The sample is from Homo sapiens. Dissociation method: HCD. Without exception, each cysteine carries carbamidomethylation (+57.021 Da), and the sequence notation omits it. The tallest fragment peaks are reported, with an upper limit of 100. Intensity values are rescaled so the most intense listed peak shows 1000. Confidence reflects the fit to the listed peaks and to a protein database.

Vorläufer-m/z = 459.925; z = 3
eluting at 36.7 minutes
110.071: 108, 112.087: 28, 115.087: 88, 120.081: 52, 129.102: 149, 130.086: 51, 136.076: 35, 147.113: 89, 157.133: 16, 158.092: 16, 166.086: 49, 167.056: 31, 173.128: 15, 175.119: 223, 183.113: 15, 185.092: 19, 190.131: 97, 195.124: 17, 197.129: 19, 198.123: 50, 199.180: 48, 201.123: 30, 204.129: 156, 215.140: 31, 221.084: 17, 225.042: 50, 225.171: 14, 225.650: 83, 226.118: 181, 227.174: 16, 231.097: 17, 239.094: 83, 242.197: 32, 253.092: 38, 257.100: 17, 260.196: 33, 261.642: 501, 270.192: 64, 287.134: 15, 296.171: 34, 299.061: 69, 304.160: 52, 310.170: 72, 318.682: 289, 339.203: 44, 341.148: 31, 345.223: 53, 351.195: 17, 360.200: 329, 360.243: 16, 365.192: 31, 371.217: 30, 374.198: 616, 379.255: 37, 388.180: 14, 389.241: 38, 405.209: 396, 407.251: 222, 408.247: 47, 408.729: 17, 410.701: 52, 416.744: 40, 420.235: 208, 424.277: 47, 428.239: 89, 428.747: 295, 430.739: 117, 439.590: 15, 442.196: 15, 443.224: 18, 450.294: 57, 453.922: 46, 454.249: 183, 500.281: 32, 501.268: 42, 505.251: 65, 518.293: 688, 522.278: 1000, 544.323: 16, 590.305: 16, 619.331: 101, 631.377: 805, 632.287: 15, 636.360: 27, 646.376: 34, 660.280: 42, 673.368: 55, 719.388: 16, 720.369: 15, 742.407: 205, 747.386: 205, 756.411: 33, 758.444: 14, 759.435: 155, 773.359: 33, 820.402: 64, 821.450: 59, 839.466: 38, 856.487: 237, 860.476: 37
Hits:
  RIHDPQLLTER - very strong
Modifications: none
Elemental formula: C59H100N20O18
Calculated mass: 1376.7524 Da
Protein: Aspartate--tRNA ligase, cytoplasmic (DARS1, P14868)
Stretches of unproven order: R1-I2
Peak annotations: 110.071 = Imm-H, 112.087 = Imm-R-NH3, 158.092 = y1-NH3, 175.119 = y1, 195.124 = b3-H2O^2, 197.129 = internal-LT-H2O, 198.123 = internal-PQ-CO, 199.180 = internal-LL-CO, 204.129 = b3^2, 215.140 = internal-LT, 226.118 = internal-PQ, 227.174 = internal-LL, 231.097 = internal-TE, 242.197 = a2, 253.092 = internal-HD, 261.642 = b4^2, 270.192 = b2, 287.134 = y2-NH3, 304.160 = y2, 310.170 = b5^2, 339.203 = internal-PQL, 365.192 = b6-H2O^2, 371.217 = y6-H2O^2, 374.198 = b6^2, 379.255 = a3, 388.180 = y3-NH3, 389.241 = b3-H2O, 405.209 = y3, 407.251 = b3, 420.235 = y7-NH3^2, 428.747 = y7^2, 430.739 = b7^2, 453.922 = precursor-H2O^3, 454.249 = precursor-NH3^3, 500.281 = y4-H2O, 501.268 = y4-NH3, 505.251 = b4-NH3, 518.293 = y4, 522.278 = b4, 619.331 = b5, 631.377 = y5, 742.407 = y6-NH3, 747.386 = b6, 759.435 = y6, 839.466 = y7-NH3, 856.487 = y7, 860.476 = b7